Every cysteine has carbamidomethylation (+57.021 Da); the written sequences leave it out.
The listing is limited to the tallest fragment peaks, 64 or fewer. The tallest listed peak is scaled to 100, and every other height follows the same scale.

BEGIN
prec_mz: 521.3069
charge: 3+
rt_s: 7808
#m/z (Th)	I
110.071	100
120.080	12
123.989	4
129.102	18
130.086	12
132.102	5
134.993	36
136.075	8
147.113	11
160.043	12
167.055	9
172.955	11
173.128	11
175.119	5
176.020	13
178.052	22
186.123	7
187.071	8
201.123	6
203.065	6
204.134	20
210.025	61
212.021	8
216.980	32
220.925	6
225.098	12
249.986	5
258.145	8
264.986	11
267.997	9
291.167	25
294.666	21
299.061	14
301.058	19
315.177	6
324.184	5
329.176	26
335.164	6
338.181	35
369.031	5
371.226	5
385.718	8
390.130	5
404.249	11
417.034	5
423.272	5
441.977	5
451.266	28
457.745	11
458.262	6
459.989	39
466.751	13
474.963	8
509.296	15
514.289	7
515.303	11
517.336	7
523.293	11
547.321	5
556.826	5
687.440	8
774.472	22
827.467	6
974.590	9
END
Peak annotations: immonium H = 110.071; y1-18 = 129.102; y1-17 = 130.086; y1 = 147.113; internal SL-28 = 173.128; y2-18 = 186.123; internal SL = 201.123; y2 = 204.134; b2 = 225.098; internal LSG = 258.145; y3 = 291.167; b5(2+) = 294.666; b6-18(2+) = 329.176; b3 = 338.181; internal LSGL = 371.226; b7-18(2+) = 385.718; y4 = 404.249; a4 = 423.272; b4 = 451.266; b9-18(2+) = 457.745; b9(2+) = 466.751; b10-18(2+) = 514.289; p-18(3+) = 515.303; y5 = 517.336; b10(2+) = 523.293; y11-18(2+) = 547.321; y7 = 687.440; y8 = 774.472; y10 = 974.590
Best match: HSLIHSLSGLLLSGK, very high, 99%
PTMs: none; Molecular formula: C70H120N20O20; Monoisotopic mass: 1560.8988 Da; Precursor error: +0.1 ppm; Share of listed intensity explained: 52%; Protein: Centriole and centriolar satellite protein OFD1 (Ofd1, Q80Z25); Precursor neutral mass: 1560.899 Da; Order not shown by the fragments: H1-S2, S6-L7

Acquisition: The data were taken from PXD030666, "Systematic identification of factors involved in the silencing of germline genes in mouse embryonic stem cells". Sampled organism(s): Mus musculus. Lysis in Tris/NaCl/Triton buffer with sonication; anti-USP7 immunoprecipitation on Protein A/G magnetic beads; SDS elution; trypsin digestion; nanoLC-MS/MS on EASY-nLC 1000 coupled to a Q Exactive Plus. Proteins were digested with trypsin. The peptides were measured on Q Exactive Plus.